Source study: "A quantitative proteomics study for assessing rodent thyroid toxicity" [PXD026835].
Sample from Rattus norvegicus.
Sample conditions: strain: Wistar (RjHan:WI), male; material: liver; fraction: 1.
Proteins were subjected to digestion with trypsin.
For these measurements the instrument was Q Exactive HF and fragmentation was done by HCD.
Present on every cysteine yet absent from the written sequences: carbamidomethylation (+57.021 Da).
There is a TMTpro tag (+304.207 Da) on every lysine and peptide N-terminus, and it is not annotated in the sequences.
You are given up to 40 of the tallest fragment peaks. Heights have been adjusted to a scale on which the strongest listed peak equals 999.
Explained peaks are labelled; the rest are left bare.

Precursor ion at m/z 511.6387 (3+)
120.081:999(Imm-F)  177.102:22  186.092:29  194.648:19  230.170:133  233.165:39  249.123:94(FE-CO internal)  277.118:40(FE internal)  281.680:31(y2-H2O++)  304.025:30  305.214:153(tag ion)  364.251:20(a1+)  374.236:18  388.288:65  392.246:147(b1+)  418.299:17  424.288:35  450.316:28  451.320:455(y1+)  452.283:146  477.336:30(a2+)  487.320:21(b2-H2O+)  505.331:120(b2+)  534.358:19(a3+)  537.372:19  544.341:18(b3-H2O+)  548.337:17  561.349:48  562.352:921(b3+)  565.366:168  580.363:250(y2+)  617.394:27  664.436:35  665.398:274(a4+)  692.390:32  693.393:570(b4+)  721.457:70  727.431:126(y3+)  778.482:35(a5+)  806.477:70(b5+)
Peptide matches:
  SLGMIFEK (very high, 99%)
Elemental formula: C58[13C]14H119N11[15N]4O18S | Theoretical neutral mass: 1531.8929 Da | Precursor mass error: +0.9 ppm | Intensity explained: 82% | Bond coverage: 7 of 7 | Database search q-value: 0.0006 | From protein: Ornithine transcarbamylase, mitochondrial (Otc, P00481) | Position in protein: 81-88 | Order taken from the database: none